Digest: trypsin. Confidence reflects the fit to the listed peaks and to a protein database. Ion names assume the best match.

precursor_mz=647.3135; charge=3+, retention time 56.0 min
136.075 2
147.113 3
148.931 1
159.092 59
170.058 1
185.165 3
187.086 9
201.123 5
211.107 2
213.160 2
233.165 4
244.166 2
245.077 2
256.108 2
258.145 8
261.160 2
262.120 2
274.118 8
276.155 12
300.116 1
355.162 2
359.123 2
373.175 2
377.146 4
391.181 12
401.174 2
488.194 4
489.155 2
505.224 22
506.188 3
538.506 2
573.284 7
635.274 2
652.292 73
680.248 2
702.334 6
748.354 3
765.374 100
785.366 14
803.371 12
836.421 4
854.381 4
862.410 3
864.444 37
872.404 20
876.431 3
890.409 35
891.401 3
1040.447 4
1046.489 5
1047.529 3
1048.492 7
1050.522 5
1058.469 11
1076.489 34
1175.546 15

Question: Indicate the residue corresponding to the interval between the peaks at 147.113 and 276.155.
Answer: gap=129.042; residue=glutamate (E); residue mass=129.043

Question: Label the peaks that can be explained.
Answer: y1 +K = 147.11, y2 +E = 276.16, y3 +D = 391.18, y4 +N = 505.22, y5 +F = 652.29, y6 +L = 765.37, y7 +V = 864.44, y8 +W = 1050.52, b5 = 573.28, b6 +E = 702.33, b7 +T = 803.37, b8 +S = 890.41, b9 +W = 1076.49, b10 +V = 1175.55, y2-H2O = 258.15, y3-H2O = 373.18, y3-H2O^2 = 187.09, y4-NH3 = 488.19, y6-NH3 = 748.35, b7-H2O = 785.37, b8-H2O = 872.40, b9-H2O = 1058.47, a8 = 862.41, a9 = 1048.49, int VL-CO = 185.17, int LS = 201.12, int VL = 213.16, int LF-CO = 233.17, int ED = 245.08, int SW-H2O = 256.11, int LF = 261.16, int FN = 262.12, int SW = 274.12, int FND = 377.15, int FNDE = 506.19, immonium W = 159.09

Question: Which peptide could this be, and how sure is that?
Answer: KLSEDETSWVLFNDEK
Probability correct: 99%

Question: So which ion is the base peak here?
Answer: The peak at m/z 765.374 is the ion y6, which here means the last 6 residues (LFNDEK), charge 1+.

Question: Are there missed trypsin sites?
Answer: 1 in total, after K1.